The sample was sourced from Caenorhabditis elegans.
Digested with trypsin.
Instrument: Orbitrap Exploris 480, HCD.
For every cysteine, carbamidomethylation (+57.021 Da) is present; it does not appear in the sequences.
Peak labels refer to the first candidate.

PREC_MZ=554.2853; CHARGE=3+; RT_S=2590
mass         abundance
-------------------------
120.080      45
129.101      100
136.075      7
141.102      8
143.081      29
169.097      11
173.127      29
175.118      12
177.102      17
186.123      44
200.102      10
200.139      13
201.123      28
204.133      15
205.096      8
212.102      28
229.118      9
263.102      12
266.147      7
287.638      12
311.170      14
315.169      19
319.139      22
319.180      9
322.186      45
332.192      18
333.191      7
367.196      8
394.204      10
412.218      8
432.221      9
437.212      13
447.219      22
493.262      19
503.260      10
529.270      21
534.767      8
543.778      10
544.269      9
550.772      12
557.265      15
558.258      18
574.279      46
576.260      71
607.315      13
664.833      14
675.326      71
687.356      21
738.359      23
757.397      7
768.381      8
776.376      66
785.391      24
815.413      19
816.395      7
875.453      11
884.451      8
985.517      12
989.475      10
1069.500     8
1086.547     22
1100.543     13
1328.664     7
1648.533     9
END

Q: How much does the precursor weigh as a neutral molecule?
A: The calculation (m/z − 1.00728) × 3 returns 1659.834 Da.

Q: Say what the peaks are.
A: 120.08 = imm. F, 322.19 = y2, 186.12 = b2, 738.36 = y12^2+, 687.36 = y5, 493.26 = y8^2+, 815.41 = y6, 664.83 = y11^2+, 1100.54 = y9, 607.32 = y10^2+, 437.21 = y3, 550.77 = y9^2+, 985.52 = y8, 175.12 = y1, 287.64 = y4^2+, 169.10 = b2-NH3, 544.27 = b5-NH3, 333.19 = b3, 1328.66 = y11

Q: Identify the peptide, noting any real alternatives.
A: GKFDIDGLQLHDFR
Estimated confidence: very high

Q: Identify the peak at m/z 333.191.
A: At m/z 333.191: b3, corresponding to the first 3 residues (GKF), charge 1+.

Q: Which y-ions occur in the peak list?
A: y1, y2, y3, y4, y5, y6, y8, y9, y10, y11 and y12.

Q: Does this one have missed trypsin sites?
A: The missed-cleavage count is 1, with no cut after K2.

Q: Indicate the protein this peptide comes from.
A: Small ribosomal subunit protein uS9m (mrps-9, P34388), residues 272 to 285.